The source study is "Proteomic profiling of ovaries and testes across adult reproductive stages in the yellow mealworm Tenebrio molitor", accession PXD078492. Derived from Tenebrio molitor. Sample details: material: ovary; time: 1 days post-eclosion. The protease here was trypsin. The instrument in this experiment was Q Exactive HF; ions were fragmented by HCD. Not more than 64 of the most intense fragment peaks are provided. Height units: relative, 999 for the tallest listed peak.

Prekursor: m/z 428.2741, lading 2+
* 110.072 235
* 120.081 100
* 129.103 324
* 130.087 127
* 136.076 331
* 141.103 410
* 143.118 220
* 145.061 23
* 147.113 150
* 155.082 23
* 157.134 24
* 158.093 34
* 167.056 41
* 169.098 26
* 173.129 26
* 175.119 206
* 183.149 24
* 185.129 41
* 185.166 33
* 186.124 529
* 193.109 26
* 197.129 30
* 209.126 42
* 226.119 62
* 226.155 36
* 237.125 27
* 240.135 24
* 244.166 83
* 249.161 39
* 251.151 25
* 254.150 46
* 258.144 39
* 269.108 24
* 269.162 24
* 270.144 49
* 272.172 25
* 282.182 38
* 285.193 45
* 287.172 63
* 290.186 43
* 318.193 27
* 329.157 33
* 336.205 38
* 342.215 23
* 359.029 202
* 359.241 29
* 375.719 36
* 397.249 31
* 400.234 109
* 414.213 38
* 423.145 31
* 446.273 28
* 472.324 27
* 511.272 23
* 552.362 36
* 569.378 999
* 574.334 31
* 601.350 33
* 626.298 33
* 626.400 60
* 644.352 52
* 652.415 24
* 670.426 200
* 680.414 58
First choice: [Carbamidomethyl]-KTPIALR (0.70); K[Carbamidomethyl]TPIALR (0.20)
Too few site-determining ions to place the modification firmly.
Protein match: Catalase core domain-containing protein (GEV33_012579, A0A8J6H8U8)
Species: Tenebrio molitor
Precursor neutral mass: 854.534 Da
Peak annotations for the first candidate: 158.093 [y1-NH3], 175.119 [y1], 186.124 [b1], 249.161 [b4²⁺], 269.162 [b2-H2O], 270.144 [b2-NH3], 282.182 [internal PIA], 285.193 [y5²⁺], 287.172 [b2], 342.215 [y3-NH3], 359.241 [y3], 472.324 [y4], 569.378 [y5], 652.415 [y6-H2O], 670.426 [y6]